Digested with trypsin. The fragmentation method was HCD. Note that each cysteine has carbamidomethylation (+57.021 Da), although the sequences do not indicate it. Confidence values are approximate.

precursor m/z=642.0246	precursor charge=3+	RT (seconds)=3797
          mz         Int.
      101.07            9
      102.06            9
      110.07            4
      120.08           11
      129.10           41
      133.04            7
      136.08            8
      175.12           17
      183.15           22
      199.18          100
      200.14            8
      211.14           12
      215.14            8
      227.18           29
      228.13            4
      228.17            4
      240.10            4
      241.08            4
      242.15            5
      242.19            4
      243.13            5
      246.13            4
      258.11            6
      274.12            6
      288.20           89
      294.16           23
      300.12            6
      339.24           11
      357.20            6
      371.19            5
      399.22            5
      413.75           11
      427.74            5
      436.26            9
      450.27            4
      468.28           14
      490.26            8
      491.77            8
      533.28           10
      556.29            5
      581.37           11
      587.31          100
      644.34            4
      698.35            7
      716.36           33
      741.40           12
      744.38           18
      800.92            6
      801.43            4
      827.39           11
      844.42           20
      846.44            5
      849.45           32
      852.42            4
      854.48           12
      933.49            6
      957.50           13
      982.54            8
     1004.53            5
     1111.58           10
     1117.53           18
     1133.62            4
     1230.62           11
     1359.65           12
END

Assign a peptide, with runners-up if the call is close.
LLPLKELCLQEPSDLR (very strong)

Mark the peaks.
a2 = 199.18 | y5 = 587.31 | y2 = 288.20 | y6 = 716.36 | y14^2 = 849.45 | b2 = 227.18 | y5^2 = 294.16 | LP-CO internal = 183.15 | y7 = 844.42 | y12^2 = 744.38 | y9 = 1117.53 | y1 = 175.12 | PLKE internal = 468.28 | y8 = 957.50 | PLKELC internal = 741.40 | y11 = 1359.65 | LP internal = 211.14 | y10 = 1230.62 | PLK internal = 339.24 | PLKEL internal = 581.37 | y7-NH3 = 827.39 | Imm-Q = 101.07 | Imm-E = 102.06 | y4 = 490.26 | EL-CO internal = 215.14 | Imm-C(cam) = 133.04 | y6-H2O = 698.35 | y13^2 = 800.92 | QE internal = 258.11 | LC internal = 274.12 | PSD internal = 300.12 | EL internal = 243.13 | LQ internal = 242.15 | LQE internal = 371.19 | LC-CO internal = 246.13 | LK internal = 242.19 | QE-H2O internal = 240.10